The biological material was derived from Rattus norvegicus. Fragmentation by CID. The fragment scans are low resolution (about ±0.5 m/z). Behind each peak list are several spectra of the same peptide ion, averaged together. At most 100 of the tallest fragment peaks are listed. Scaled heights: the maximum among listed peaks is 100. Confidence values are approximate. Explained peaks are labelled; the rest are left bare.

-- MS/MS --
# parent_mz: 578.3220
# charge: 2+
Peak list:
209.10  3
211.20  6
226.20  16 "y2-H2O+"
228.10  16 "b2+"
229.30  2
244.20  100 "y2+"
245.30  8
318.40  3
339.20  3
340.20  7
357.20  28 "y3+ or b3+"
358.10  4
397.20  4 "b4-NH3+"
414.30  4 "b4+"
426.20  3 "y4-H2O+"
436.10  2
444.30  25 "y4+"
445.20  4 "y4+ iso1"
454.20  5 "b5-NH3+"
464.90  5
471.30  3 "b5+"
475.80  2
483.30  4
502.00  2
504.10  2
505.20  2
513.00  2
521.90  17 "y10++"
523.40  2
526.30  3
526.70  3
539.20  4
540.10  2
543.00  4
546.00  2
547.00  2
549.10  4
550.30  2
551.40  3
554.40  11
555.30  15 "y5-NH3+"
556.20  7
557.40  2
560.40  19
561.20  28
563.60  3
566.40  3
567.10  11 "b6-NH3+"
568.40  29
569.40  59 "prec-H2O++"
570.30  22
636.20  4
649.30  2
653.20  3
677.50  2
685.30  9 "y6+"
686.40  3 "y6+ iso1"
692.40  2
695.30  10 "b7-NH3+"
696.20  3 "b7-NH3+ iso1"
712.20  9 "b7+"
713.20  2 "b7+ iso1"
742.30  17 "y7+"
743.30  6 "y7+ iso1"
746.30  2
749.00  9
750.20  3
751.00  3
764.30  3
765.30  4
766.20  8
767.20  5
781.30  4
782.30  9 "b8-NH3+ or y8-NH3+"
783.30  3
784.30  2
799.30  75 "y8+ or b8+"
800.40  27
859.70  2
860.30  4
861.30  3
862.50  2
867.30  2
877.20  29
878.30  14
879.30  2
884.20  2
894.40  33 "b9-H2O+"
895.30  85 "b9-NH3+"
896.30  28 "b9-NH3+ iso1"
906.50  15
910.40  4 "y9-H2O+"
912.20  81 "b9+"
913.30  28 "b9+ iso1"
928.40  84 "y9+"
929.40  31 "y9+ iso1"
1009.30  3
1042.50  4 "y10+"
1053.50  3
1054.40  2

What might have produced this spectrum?
LNEGGLQSIPK
Confidence: almost certain, 99%

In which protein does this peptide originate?
Electron transfer flavoprotein-ubiquinone oxidoreductase, mitochondrial (Etfdh, Q6UPE1), residues 365 to 375.

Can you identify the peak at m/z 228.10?
The peak at m/z 228.10 comes from b2+, that is, the first 2 residues (LN), charge 1+.

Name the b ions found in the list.
b2, b4, b5, b7 and b9.